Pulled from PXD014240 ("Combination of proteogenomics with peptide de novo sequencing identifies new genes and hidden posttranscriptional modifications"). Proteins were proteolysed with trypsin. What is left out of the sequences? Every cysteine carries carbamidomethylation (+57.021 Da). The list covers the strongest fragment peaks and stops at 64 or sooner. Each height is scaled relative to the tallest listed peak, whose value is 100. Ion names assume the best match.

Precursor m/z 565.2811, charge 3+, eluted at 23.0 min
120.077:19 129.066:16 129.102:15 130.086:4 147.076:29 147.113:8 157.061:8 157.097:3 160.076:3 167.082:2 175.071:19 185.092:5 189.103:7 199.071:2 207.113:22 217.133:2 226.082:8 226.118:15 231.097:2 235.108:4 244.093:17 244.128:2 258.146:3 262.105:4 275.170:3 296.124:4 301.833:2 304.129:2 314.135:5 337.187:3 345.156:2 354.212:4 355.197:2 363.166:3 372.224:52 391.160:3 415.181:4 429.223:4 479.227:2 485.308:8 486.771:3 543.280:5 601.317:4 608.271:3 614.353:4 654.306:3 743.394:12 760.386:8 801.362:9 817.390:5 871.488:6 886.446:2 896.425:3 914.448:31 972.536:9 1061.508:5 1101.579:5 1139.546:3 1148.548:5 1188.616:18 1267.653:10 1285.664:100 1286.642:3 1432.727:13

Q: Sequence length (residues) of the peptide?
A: 15 amino acid residues.

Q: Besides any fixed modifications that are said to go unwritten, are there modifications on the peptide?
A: Nope.

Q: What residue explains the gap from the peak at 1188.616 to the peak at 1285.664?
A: Subtraction gives 97.048, which matches the residue mass of proline (P) (97.053).

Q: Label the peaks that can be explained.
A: 129.102 is y_1-H2O, 130.086 is y_1-NH3, 147.076 is a_2, 147.113 is y_1, 157.061 is b_2-H2O, 157.097 is internal PS-CO, 167.082 is internal PS-H2O, 175.071 is b_2, 185.092 is internal PS, 207.113 is internal SF-CO, 226.118 is internal PQ, 231.097 is internal ET, 235.108 is internal SF, 244.093 is b_3-H2O, 258.146 is y_2-NH3, 262.105 is b_3, 275.170 is y_2, 296.124 is internal PSE-H2O, 314.135 is internal PSE, 354.212 is y_3-H2O, 355.197 is y_3-NH3, 372.224 is y_3, 391.160 is b_4-H2O, 415.181 is internal PSET, 485.308 is y_4, 486.771 is y_8++, 543.280 is internal PSETK, 614.353 is y_5, 743.394 is y_6, 760.386 is y_13++, 871.488 is y_7, 972.536 is y_8, 1101.579 is y_9, 1188.616 is y_10, 1267.653 is y_11-H2O, 1285.664 is y_11, 1432.727 is y_12

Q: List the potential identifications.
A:
1. SSSFPSETKEEIPQK (0.99)

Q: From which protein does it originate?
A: Uncharacterized protein (SMACR_01072, A0A8S8ZLU2), residues 132 to 146.

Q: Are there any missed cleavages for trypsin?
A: 1 found, after K9.